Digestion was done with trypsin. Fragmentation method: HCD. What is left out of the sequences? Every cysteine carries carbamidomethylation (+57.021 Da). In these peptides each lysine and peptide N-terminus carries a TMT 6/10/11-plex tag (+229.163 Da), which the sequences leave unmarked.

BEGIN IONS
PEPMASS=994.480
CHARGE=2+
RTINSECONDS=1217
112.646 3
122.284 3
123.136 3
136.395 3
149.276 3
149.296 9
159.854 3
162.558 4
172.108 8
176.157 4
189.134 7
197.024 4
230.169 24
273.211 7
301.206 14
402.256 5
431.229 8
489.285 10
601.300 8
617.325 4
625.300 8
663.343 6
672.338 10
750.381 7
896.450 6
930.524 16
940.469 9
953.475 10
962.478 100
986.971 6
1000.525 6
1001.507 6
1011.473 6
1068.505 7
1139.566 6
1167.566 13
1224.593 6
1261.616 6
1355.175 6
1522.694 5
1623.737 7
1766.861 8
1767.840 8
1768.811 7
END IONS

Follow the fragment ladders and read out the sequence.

The precursor is at m/z 994.480, its charge is 2+, and its neutral mass is 1986.945 Da.

y ladder (C-terminus first), start = water + proton (19.018):
y 189.134: +170.116 = maybe A + V, or G + L/I; order not shown
y 431.229: +242.095 = maybe N + Q; order not shown
y 617.325: +186.096 = maybe W, or S + V; order not shown
Step from the last y ion to MH+: 1370.63 = a gap, not read here

b ladder, read from the N-terminal end, beginning with a proton (1.007):
b1 301.206: +300.199 = A with the terminal +229.16
b2 402.256: +101.050 = T
b3 489.285: +87.029 = S
b5 663.343: +174.058 = tentatively S + S
b6 750.381: +87.038 = S
b 1011.473: +261.092 = maybe C(+57.02) + T, or F + N, or M(+15.99) + N; order not shown
b 1068.505: +57.032 = G
b 1167.566: +99.061 = V
b 1224.593: +57.027 = G

Joining the ladders at b 1224.593 and y 617.325: 147.04 = M(+15.99)

Reading, N- to C-terminus: ATS[174.058 Da]S[261.092 Da]GVGM(ox)[186.096 Da][242.095 Da][170.116 Da] (unresolved stretches are given as masses).

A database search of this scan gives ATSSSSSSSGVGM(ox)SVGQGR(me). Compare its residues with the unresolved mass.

- SS: calculated 174.064, observed 174.058
- SSS: calculated 261.096, observed 261.092
- SV: calculated 186.100, observed 186.096
- GQG: calculated 242.102, observed 242.095
- R(me): calculated 170.117, observed 170.116
The whole peptide comes to 1986.948 Da, against 1986.945 measured.

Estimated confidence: 90%
Fragment assignments: 172.108 (y1-NH3), 189.134 (y1), 230.169 (intact tag), 273.211 (a1), 301.206 (b1), 402.256 (b2), 431.229 (y4), 489.285 (b3), 617.325 (y6), 663.343 (b5), 750.381 (b6), 962.478 (p-CH4SO++), 1011.473 (b9), 1068.505 (b10), 1139.566 (a11), 1167.566 (b11), 1224.593 (b12), 1261.616 (y14-CH4SO)